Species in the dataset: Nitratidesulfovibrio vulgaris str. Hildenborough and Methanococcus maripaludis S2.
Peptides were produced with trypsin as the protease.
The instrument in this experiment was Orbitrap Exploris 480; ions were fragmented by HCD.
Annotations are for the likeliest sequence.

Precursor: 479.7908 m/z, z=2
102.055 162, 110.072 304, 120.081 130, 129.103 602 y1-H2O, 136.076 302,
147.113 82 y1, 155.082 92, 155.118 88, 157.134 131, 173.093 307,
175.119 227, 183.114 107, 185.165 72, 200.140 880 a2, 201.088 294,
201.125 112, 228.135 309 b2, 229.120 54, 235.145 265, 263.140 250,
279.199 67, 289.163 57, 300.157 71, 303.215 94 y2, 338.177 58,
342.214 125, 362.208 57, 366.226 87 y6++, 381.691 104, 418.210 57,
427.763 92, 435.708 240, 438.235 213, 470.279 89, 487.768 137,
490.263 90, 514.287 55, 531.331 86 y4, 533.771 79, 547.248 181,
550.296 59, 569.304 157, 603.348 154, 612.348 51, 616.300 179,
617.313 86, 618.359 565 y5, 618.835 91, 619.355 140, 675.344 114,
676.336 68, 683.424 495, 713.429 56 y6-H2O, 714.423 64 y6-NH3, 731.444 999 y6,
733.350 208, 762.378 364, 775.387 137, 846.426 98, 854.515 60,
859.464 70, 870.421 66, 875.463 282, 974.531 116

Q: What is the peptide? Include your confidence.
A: NILSLDRK (confident, 99%)
Another precursor seems to contribute: AEVYVLSKEEGGR, 3+, precursor 479.59. Ions: y1 = 175.119; b2 = 201.088; y3 = 289.163; b3 = 300.157; y5 = 547.248; y6 = 675.344; y7 = 762.378; y8 = 875.463; y9 = 974.531